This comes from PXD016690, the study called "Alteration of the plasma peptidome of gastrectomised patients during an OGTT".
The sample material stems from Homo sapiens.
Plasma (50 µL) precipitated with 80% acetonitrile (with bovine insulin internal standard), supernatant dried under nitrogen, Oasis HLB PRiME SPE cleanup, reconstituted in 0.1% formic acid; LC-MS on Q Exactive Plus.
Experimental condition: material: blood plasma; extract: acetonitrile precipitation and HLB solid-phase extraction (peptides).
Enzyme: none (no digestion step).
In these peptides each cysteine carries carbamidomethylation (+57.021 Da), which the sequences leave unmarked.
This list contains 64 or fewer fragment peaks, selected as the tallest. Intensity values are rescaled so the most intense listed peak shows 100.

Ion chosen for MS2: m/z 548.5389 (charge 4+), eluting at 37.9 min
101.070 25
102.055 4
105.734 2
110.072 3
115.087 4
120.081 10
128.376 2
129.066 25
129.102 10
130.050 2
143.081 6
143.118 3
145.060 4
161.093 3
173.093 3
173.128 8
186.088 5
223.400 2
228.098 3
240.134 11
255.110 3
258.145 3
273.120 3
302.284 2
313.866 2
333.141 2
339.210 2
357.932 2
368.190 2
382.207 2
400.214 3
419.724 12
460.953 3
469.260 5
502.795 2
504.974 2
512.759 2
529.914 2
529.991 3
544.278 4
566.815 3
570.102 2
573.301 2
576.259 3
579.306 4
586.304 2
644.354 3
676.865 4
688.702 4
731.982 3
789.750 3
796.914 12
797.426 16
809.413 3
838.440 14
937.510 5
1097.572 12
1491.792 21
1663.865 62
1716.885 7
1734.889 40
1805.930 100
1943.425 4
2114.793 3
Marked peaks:
101.070: a2
102.055: Imm-E
115.087: int(AA-CO)
120.081: Imm-F
129.066: b2
130.050: y1-H2O
143.081: int(AA)
145.060: int(GS)
173.093: int(AT)
186.088: b3
240.134: int(GSI-H2O)
255.110: b4-H2O
258.145: int(GSI)
273.120: b4
368.190: b5-H2O
544.278: prec-NH3 4+
576.259: y5
586.304: y10-NH3 2+
644.354: y11 2+
796.914: y14 2+
1491.792: y13
1663.865: y15
1716.885: y16-H2O
1734.889: y16
1805.930: y17
Call: GAGSIAAATGFVKKDQLGKNEE [90%]
Modified residues: none
Formula: C94H155N27O33
Precursor mass error: -0.7 ppm
Backbone bonds with an ion: 10 of 21
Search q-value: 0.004
Species: Homo sapiens